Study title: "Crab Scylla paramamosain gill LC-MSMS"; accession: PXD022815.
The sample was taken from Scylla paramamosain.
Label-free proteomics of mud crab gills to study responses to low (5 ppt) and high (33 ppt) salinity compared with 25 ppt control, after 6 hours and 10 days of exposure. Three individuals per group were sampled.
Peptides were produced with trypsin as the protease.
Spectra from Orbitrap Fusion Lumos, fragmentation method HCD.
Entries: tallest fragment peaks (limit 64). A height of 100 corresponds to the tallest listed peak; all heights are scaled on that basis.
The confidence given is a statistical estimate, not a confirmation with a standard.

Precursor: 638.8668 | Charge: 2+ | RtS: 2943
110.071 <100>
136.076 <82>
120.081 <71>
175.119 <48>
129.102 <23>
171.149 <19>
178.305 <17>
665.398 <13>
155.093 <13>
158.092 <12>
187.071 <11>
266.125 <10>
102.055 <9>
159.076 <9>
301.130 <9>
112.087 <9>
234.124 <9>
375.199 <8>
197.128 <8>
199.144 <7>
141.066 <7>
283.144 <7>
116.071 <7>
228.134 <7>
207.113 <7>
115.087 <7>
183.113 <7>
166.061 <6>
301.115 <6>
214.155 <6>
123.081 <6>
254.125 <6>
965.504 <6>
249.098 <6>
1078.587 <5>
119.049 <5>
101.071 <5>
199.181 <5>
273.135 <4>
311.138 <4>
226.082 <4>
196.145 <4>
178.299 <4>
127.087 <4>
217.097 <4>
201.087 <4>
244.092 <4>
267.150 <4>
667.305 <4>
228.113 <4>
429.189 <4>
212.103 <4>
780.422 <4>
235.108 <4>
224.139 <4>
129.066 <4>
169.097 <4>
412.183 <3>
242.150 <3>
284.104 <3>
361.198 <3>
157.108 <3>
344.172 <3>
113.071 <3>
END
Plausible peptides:
  VVLNADYTLLR [0.99]
Mods: none
Formula: C58H97N15O17
Mass error: +0.3 ppm
Matched intensity: 31%
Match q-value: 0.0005
Order not shown by the fragments: N4-A5, Y7-L10
Annotation: 112.087 -> imm R-NH3, 136.076 -> imm Y, 157.108 -> y1-H2O, 158.092 -> y1-NH3, 171.149 -> a2, 175.119 -> y1, 199.144 -> b2, 301.115 -> internal NAD, 665.398 -> y5, 780.422 -> y6, 965.504 -> y8, 1078.587 -> y9